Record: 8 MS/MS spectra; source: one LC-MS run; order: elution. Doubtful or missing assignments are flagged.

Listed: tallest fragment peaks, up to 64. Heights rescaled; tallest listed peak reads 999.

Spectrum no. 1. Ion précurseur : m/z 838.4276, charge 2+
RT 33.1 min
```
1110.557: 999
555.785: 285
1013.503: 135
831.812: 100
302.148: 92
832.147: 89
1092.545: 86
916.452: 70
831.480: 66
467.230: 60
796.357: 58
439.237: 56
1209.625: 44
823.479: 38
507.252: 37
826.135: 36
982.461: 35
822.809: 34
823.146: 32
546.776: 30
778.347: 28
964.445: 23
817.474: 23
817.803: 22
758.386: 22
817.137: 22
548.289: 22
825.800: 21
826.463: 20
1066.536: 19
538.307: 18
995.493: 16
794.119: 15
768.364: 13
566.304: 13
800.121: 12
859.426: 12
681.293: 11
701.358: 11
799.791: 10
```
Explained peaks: y9 = 701.36; y10 = 758.39; y11 = 859.43; y12 = 916.45; y13 = 1013.50; y13++ = 507.25; y14 = 1110.56; y14++ = 555.79; y15 = 1209.63; b4 = 467.23; b5 = 566.30; y13-H2O = 995.49; y14-H2O = 1092.55; y14-H2O++ = 546.78; b3-H2O = 302.15; b5-H2O = 548.29; a4 = 439.24; a5 = 538.31
Best hit: ATFFVPPGTGGGGGGTPAK (90%)

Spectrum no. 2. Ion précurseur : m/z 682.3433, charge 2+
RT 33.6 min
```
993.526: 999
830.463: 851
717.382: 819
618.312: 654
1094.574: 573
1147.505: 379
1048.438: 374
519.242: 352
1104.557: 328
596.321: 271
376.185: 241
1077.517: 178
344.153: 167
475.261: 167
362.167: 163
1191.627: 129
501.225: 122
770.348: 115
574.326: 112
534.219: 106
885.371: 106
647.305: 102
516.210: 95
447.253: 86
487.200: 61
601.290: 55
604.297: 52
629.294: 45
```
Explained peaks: y3 = 376.19; y4 = 519.24; y5 = 618.31; y6 = 717.38; y7 = 830.46; y8 = 993.53; y9 = 1094.57; y10 = 1191.63; y10++ = 596.32; b5 = 534.22; b6 = 647.31; y5-NH3 = 601.29; b5-H2O = 516.21; b6-H2O = 629.29; int(PTYLV) = 574.33
Best hit: GDPTYLVVE(+14.02)NDK (85%) / none of these (15%)

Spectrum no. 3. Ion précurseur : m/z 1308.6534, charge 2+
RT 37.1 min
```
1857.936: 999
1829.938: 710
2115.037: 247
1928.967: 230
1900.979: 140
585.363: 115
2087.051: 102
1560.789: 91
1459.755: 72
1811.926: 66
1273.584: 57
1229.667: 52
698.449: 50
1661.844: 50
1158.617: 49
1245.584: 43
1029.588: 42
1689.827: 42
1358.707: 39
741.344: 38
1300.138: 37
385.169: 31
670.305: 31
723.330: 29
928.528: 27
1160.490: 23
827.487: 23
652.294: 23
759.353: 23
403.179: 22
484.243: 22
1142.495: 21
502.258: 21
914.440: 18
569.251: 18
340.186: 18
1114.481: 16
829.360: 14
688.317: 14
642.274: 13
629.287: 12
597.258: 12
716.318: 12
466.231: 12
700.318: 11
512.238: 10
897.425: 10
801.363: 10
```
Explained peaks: y5 = 585.36; y6 = 698.45; y7 = 827.49; y8 = 928.53; y9 = 1029.59; y10 = 1158.62; y11 = 1229.67; y12 = 1358.71; y13 = 1459.76; y14 = 1560.79; y15 = 1689.83; y17 = 1857.94; y18 = 1928.97; y20 = 2115.04; b4 = 403.18; b5 = 502.26; b7 = 688.32; b8 = 759.35; b4-H2O = 385.17; b5-H2O = 484.24; b7-H2O = 670.31; b8-H2O = 741.34; prec-NH3++ = 1300.14; int(ELP) = 340.19
Best hit: ATTEVGEAPAT(+27.99)TTEAETTELPEIVK (75%) / ATTEVGEAPATT(+27.99)TEAETTELPEIVK (10%) / none of these (15%)
Positional isomers that this scan does not fully resolve.

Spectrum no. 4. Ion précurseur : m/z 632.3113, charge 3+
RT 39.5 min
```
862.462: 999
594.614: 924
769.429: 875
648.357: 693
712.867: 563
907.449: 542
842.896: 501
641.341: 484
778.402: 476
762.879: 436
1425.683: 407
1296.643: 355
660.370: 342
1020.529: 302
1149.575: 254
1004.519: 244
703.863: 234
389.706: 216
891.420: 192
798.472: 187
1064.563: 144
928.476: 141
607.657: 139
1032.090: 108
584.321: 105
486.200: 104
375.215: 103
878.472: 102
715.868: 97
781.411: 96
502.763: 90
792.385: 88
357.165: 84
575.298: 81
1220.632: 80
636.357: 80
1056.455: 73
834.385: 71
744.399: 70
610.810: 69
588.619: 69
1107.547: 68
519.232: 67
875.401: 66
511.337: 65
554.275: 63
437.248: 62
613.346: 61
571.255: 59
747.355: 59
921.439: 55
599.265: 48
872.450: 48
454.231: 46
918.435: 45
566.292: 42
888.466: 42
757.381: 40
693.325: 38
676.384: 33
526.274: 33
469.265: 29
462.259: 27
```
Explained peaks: y3 = 437.25; y4 = 584.32; y5 = 641.34; y6 = 778.40; y6++ = 389.71; y7 = 907.45; y7++ = 454.23; y8 = 1020.53; y9 = 1149.58; y10 = 1296.64; y11 = 1425.68; y12++ = 762.88; y13++ = 842.90; y14++ = 891.42; y14+++ = 594.61; b7 = 875.40; y9-H2O++ = 566.29; y13-NH3++ = 834.39; int(PC(+57.02)VE) = 486.20
Best hit: IPC(+57.02)VEFELEHGFVYR (99%)

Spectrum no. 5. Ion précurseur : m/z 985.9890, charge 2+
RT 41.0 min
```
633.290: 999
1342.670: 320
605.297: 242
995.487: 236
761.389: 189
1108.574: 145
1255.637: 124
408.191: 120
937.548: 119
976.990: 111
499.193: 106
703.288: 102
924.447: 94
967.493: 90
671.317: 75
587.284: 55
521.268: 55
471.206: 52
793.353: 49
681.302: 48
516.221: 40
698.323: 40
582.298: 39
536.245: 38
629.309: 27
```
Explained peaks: y6 = 633.29; y7 = 761.39; y8 = 924.45; y9 = 995.49; y10 = 1108.57; y11 = 1255.64; y12 = 1342.67; b4 = 516.22; b5 = 629.31; b4-NH3 = 499.19; b6-H2O = 698.32; prec-H2O++ = 976.99
Best hit: QVQC(+57.02)ISFIAYKPPS(+27.99)FTG (55%) / QVQC(+57.02)ISFIAYKPPSFT(+27.99)G (30%) / none of these (15%)
Positional isomers that this scan does not fully resolve.

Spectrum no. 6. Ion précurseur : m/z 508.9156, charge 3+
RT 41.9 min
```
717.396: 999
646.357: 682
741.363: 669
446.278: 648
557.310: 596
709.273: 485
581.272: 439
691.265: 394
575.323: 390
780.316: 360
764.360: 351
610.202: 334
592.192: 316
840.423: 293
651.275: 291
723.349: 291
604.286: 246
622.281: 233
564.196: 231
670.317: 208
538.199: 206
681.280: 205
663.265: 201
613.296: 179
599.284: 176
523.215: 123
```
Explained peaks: y3 = 446.28; y4 = 575.32; y5 = 646.36; y6 = 717.40; y11++ = 613.30; b6 = 610.20; b7 = 709.27; y4-H2O = 557.31; y11-H2O++ = 604.29; b6-H2O = 592.19; b7-H2O = 691.27; a7 = 681.28
Best hit: DALGNDVVAAEWLK with an aluminium ion in place of three protons (+23.958 Da); the site is not settled (90%)

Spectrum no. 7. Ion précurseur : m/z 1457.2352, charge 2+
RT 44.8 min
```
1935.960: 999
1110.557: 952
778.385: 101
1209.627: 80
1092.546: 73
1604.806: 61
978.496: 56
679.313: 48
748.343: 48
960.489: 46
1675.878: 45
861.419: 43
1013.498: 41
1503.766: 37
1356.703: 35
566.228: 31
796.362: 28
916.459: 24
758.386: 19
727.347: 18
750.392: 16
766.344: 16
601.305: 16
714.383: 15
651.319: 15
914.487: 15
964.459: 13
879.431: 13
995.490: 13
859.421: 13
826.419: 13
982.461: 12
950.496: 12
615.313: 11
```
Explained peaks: y10 = 758.39; y11 = 859.42; y12 = 916.46; y13 = 1013.50; y14 = 1110.56; y15 = 1209.63; y16 = 1356.70; y17 = 1503.77; y18 = 1604.81; y21 = 1935.96; b7 = 766.34; b8 = 879.43; b9 = 978.50; y13-H2O = 995.49; y14-H2O = 1092.55; b6-H2O = 601.31; b7-H2O = 748.34; b8-H2O = 861.42; b9-H2O = 960.49; int(PTGYM(+15.99)) = 566.23; int(PTGYM(+15.99)L) = 679.31; int(PYATFF) = 727.35
Best hit: SLPTGYM(+15.99)LVPYATFFVPPGTGGGGGGTPAK (85%) / none of these (15%)

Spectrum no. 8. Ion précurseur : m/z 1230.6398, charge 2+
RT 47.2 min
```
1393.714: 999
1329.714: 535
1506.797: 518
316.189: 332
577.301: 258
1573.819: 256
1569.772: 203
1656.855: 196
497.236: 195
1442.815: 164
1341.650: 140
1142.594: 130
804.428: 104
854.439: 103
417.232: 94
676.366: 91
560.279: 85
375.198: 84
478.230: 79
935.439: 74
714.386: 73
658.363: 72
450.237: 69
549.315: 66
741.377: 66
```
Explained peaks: y3 = 316.19; y4 = 417.23; y16 = 1656.86; b4 = 478.23; b5 = 577.30; b6 = 676.37; b7 = 804.43; b5-NH3 = 560.28; b6-H2O = 658.36; a4 = 450.24; int(PINGD) = 497.24
Best hit: TTFQVVQPINGDPFIGSLETPVT (90%)

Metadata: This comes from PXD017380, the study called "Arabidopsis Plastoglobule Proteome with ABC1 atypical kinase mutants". The material is from Arabidopsis thaliana. Experimental condition: strain: Col-0; time: 2.5 weeks growth; medium: soil, 16 hour photoperiod. Protein digestion was performed with trypsin. Instrument for these spectra: Q Exactive.